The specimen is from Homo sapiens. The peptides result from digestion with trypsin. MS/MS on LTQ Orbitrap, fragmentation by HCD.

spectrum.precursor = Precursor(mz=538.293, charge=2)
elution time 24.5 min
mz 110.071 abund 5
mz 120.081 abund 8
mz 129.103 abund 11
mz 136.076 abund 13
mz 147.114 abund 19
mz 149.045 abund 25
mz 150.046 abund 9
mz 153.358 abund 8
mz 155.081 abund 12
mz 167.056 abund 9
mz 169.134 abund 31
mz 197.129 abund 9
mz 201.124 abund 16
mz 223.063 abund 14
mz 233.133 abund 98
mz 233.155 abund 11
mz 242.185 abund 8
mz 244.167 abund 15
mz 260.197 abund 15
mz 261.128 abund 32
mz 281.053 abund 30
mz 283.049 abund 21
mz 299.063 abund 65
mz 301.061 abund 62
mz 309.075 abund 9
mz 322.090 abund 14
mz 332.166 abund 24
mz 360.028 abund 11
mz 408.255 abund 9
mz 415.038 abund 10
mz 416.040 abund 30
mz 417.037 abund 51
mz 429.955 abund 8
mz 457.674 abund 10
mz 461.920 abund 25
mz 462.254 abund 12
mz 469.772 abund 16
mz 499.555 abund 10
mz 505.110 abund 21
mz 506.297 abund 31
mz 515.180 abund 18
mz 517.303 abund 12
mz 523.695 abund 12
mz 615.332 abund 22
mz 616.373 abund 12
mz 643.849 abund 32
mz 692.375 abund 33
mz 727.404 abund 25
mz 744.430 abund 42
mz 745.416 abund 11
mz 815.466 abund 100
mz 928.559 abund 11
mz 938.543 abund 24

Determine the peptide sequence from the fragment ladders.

The precursor sits at m/z 538.293 with charge 2+, so the neutral mass is 1074.571 Da.

y ladder (C-terminus first), start = water + proton (19.018):
y1 147.114: +128.096 = K
y2 260.197: +113.083 = L/I
y4 517.303: +257.106 = tentatively A + W, or E + Q, order unknown
y5 616.373: +99.070 = V
y6 744.430: +128.057 = Q
y7 815.466: +71.036 = A
y8 928.559: +113.093 = L/I
Subtract the last y ion from the whole peptide (MH+): 147.02 = M(+15.99)

b series read N-terminus first; origin at a proton (1.007):
b2 261.128: +260.121 = tentatively L/I + M(+15.99), or P + Y, order unknown
b3 332.166: +71.038 = A

That gives M(+15.99)LAQV{257.106}LK; these steps do not settle the rest. Each L may be isoleucine.

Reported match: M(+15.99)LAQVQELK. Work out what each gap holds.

QE weighs 257.101, for the gap of 257.106.
The whole peptide comes to 1074.574 Da, against 1074.571 measured.

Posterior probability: 99%
Matched peaks:
m/z 129.103: y1-H2O
m/z 147.114: y1
m/z 197.129: b2-CH4SO
m/z 233.133: a2
m/z 260.197: y2
m/z 261.128: b2
m/z 332.166: b3
m/z 506.297: parent-CH4SO 2+
m/z 517.303: y4
m/z 616.373: y5
m/z 727.404: y6-NH3
m/z 744.430: y6
m/z 815.466: y7
m/z 928.559: y8